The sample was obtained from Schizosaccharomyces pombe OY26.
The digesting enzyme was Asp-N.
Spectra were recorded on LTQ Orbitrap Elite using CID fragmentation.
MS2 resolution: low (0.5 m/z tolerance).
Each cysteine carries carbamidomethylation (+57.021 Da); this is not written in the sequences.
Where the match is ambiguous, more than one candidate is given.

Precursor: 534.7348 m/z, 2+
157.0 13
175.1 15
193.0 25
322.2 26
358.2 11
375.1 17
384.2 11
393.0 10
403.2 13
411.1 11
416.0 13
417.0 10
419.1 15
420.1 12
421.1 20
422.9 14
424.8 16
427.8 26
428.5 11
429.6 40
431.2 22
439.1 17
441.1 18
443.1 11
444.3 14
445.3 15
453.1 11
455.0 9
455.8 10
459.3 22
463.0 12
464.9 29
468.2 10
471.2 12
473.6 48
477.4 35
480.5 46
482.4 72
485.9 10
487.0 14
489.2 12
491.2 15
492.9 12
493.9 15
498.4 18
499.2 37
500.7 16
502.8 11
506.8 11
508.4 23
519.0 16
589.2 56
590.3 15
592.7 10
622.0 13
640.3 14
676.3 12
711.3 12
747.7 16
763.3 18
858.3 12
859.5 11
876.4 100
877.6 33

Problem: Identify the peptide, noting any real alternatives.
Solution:
- DNKACSSISS | 99%

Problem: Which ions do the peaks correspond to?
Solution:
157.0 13 none
175.1 15 y2-H2O
193.0 25 y2
322.2 26 none
358.2 11 b3
375.1 17 none
384.2 11 none
393.0 10 y4
403.2 13 none
411.1 11 none
416.0 13 none
417.0 10 none
419.1 15 none
420.1 12 none
421.1 20 none
422.9 14 none
424.8 16 none
427.8 26 none
428.5 11 none
429.6 40 none
431.2 22 none
439.1 17 none
441.1 18 none
443.1 11 none
444.3 14 none
445.3 15 none
453.1 11 none
455.0 9 none
455.8 10 none
459.3 22 none
463.0 12 none
464.9 29 none
468.2 10 none
471.2 12 none
473.6 48 none
477.4 35 y9^2
480.5 46 none
482.4 72 b9^2
485.9 10 none
487.0 14 none
489.2 12 none
491.2 15 none
492.9 12 none
493.9 15 none
498.4 18 none
499.2 37 none
500.7 16 none
502.8 11 none
506.8 11 none
508.4 23 none
519.0 16 none
589.2 56 b5
590.3 15 b5+i
592.7 10 none
622.0 13 none
640.3 14 y6
676.3 12 b6
711.3 12 y7
747.7 16 none
763.3 18 b7
858.3 12 none
859.5 11 none
876.4 100 b8
877.6 33 none

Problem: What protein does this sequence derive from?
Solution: 1,3-beta-glucanosyltransferase gas2 (gas2, Q9USU5), residues 405 to 414.

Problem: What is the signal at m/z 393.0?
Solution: The ion y4 accounts for m/z 393.0: the last 4 residues (SISS), charge 1+.

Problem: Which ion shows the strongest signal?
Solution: m/z 876.4 represents b8, namely the first 8 residues (DNKACSSI), charge 1+.